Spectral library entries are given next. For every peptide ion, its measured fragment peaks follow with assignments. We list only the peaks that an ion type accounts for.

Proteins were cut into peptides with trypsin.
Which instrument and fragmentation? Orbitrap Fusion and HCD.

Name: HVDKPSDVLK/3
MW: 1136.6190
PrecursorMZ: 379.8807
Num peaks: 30
110.071 999 imm H
129.102 985 y1-H2O
130.086 571 y1-NH3
147.113 454 y1
157.097 48 int. PS-CO
185.092 53 int. PS
187.108 98 int. VD-CO
209.140 540 a2
215.103 30 int. VD
231.626 69 b4-H2O²⁺
237.135 463 b2
242.186 36 y2-H2O
244.129 50 int. DK
260.197 199 y2
282.108 31 int. PSD-H2O
300.119 137 int. PSD
302.135 74 int. SDV
323.669 31 b6-H2O²⁺
329.692 58 y6²⁺
334.151 127 b3-H2O
352.162 147 b3
359.265 67 y3
390.188 138 b7²⁺
399.187 113 int. PSDV
439.722 50 b8²⁺
474.292 33 y4
480.256 79 b4
561.324 137 y5
658.377 139 y6
779.367 48 b7
Certainty: 99%

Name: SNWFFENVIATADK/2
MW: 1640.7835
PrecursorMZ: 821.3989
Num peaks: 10
147.112 168 y1
159.091 999 imm W
202.082 234 b2
388.161 283 b3
434.225 149 y4
505.262 192 y5
618.345 156 y6
960.497 161 y9
1107.567 345 y10
1254.644 174 y11
Certainty: 99%

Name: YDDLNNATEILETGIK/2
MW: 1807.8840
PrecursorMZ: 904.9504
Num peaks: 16
147.112 318 y1
260.197 168 y2
279.097 347 b2
317.218 253 y3
343.160 131 int. DLN
394.124 999 b3
418.265 358 y4
507.205 132 b4
547.306 225 y5
660.391 263 y6
773.474 205 y7
902.520 212 y8
1003.567 534 y9
1074.602 413 y10
1188.648 308 y11
1302.691 300 y12
Certainty: 99%